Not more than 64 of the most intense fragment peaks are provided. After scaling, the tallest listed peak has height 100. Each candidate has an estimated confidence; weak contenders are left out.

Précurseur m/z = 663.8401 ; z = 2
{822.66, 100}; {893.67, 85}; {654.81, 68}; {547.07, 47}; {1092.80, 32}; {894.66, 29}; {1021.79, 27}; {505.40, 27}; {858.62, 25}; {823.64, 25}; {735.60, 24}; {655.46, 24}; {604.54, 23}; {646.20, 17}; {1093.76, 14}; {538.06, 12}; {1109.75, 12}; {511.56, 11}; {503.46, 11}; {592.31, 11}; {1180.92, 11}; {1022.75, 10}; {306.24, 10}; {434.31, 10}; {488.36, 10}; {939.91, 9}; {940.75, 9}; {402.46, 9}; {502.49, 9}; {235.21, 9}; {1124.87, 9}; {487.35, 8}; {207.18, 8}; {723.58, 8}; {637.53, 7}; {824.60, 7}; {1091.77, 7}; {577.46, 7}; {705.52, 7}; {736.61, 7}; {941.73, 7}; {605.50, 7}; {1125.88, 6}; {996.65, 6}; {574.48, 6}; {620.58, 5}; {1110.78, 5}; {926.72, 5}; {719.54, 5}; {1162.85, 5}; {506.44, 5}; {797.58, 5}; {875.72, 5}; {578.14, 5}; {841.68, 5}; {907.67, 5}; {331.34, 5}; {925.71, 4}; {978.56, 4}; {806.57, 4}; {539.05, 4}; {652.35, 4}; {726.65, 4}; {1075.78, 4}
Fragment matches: {"y3 +LAK": 331.34, "y4 +A": 402.46, "y5 +T": 503.46, "y6 +T": 604.54, "y7 +M": 735.60, "y8 +S": 822.66, "y9 +A": 893.67, "y10 +Q": 1021.79, "y10++": 511.56, "y11 +A": 1092.80, "y11++": 547.07, "y12++ +F": 620.58, "b2 +SF": 235.21, "b3 +A": 306.24, "b4 +Q": 434.31, "b5 +A": 505.40, "b6 +S": 592.31, "b7 +M": 723.58, "b9 +TT": 925.71, "b10 +A": 996.65, "b11 +L": 1109.75, "y9-H2O": 875.72, "y10-H2O++": 502.49, "y11-NH3": 1075.78, "y11-H2O++": 538.06, "b5-H2O": 487.35, "b5-NH3": 488.36, "b6-H2O": 574.48, "b7-H2O": 705.52, "b8-H2O": 806.57, "b9-H2O": 907.67, "b10-H2O": 978.56, "b11-H2O": 1091.77, "b12-H2O": 1162.85, "parent-H2O++": 654.81, "b5 13C": 506.44, "y6 13C": 605.50, "y7 13C": 736.61, "y8 13C": 823.64, "y9 13C": 894.66, "y10 13C": 1022.75, "y11 13C": 1093.76, "b11 13C": 1110.78}
Leading candidate: SFAQASMTTALAK - confident, 99%
Modified residues: none; Molecular formula: C57H95N15O19S; Cleavages seen: 11 of 12; Neutral mass: 1325.666 Da; Stretches of unproven order: A12-K13

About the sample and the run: Species of origin: Selaginella moellendorffii. The sample: run type: fraction series; material: green tissue; extract: native protein extract, size exclusion chromatography; fraction: SEC fraction 23. Peptides were generated by digestion with trypsin. For these measurements the instrument was Orbitrap Fusion Lumos. MS2 resolution: low (0.5 m/z tolerance).